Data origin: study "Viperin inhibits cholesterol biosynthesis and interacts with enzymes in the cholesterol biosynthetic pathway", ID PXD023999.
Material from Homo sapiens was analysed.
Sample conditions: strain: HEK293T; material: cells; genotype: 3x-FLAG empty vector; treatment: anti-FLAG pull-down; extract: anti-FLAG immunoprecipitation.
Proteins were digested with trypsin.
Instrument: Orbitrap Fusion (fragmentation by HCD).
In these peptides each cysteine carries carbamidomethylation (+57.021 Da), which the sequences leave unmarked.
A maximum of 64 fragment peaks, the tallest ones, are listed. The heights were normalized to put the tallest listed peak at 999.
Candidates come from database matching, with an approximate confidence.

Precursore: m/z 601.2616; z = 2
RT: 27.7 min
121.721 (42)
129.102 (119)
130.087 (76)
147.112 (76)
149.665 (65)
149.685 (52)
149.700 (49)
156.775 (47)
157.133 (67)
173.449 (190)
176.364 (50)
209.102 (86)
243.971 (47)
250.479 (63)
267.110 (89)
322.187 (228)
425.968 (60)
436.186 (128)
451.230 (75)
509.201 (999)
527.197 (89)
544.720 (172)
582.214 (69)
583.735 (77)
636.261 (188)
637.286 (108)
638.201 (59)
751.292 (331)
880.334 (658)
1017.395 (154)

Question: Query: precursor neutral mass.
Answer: 1200.509 Da, the result of (m/z minus 1.00728) times 2.

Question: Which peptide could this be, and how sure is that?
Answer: LAHEDAECEK
Posterior probability: 0.99

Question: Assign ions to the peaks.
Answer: y_1-H2O = 129.102; y_1-NH3 = 130.087; y_1 = 147.112; a_2 = 157.133; int(AH) = 209.102; int(HE) = 267.110; b_3 = 322.187; y_3 = 436.186; b_4 = 451.230; y_8^2 = 509.201; y_9^2 = 544.720; y_5 = 636.261; y_6 = 751.292; y_7 = 880.334; y_8 = 1017.395

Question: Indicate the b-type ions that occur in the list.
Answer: b3 and b4.

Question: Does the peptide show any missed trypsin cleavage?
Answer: No.

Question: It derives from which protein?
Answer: ATP-binding cassette sub-family F member 2 (ABCF2, Q9UG63), residues 179 to 188.